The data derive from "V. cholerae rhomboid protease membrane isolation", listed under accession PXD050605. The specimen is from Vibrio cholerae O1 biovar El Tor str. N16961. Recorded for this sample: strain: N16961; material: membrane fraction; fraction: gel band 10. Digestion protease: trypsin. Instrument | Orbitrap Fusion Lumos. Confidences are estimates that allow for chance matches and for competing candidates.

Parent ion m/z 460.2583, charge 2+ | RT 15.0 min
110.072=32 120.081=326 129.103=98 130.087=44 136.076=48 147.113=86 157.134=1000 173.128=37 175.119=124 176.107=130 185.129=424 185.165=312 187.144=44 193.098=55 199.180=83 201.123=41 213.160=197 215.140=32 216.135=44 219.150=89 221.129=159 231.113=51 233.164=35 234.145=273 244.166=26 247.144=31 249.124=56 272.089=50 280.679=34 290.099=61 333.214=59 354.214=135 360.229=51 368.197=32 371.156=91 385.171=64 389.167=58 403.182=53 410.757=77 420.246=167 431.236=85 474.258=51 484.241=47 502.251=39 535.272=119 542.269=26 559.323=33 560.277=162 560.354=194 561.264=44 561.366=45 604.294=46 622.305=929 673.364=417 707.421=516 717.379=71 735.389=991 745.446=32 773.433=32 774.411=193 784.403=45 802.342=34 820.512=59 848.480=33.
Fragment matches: y1 (147.113) | y2 (234.145) | y3 (333.214) | y4 (420.246) | y5 (535.272) | y6 (622.305) | y7 (735.389) | y7^2 (368.197) | y8 (848.480) | b2 (185.129) | y1-H2O (129.103) | y1-NH3 (130.087) | y2-H2O (216.135) | y6-H2O (604.294) | y7-H2O (717.379) | a2 (157.134) | IS-CO internal (173.128) | IS internal (201.123) | SDS-H2O internal (272.089) | SDS internal (290.099) | SDSV internal (389.167) | ISDS internal (403.182)
Best hit: ALISDSVSK
Est. probability: 99%
PTMs: none
Elemental formula: C39H70N10O15
Mass error: -0.2 ppm
Cleavages seen: 8 of 8
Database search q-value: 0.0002
From protein: Methyl-accepting chemotaxis protein (VC_0098, Q9KVP3)
Organism: Vibrio cholerae
Precursor neutral mass: 918.502 Da
Further peaks fit a co-eluting peptide: FTLEQQR/2 at m/z 461.24, with y1 (175.119) | b2 (249.124) | y3 (431.236) | y4 (560.277) | y5 (673.364) | y6 (774.411)